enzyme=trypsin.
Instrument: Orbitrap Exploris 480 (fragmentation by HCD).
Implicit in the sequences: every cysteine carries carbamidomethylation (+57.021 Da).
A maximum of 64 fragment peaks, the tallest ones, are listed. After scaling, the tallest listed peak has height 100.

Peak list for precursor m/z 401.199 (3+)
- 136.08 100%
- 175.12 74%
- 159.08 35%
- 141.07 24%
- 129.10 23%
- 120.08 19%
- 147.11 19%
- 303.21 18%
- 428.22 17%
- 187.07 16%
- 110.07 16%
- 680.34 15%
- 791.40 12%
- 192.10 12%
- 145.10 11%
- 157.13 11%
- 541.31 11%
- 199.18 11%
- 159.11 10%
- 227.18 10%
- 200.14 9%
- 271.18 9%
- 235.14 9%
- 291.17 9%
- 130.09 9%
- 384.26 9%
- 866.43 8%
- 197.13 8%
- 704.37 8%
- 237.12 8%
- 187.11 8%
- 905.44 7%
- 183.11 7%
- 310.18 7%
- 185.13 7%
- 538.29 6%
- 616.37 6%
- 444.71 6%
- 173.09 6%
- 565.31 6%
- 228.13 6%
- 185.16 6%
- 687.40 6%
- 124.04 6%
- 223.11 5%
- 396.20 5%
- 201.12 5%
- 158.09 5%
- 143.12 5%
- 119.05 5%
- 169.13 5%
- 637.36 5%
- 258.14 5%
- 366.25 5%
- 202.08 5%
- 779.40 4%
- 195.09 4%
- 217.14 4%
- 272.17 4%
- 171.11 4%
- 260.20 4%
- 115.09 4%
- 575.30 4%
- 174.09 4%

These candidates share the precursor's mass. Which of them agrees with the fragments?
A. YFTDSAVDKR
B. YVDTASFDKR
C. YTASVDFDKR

C, YTASVDFDKR. Match counts for b and y ions: 2 for A, 3 for B and 6 for C.

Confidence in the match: 0.99
Ions assigned:
- 175.12: y1 +R
- 303.21: y2 +K
- 565.31: y4 +FD
- 680.34: y5 +D
- 779.40: y6 +V
- 866.43: y7 +S
- 158.09: y1-NH3
- 237.12: a2
- 258.14: internal-ASV
- 120.08: F immonium
- 136.08: Y immonium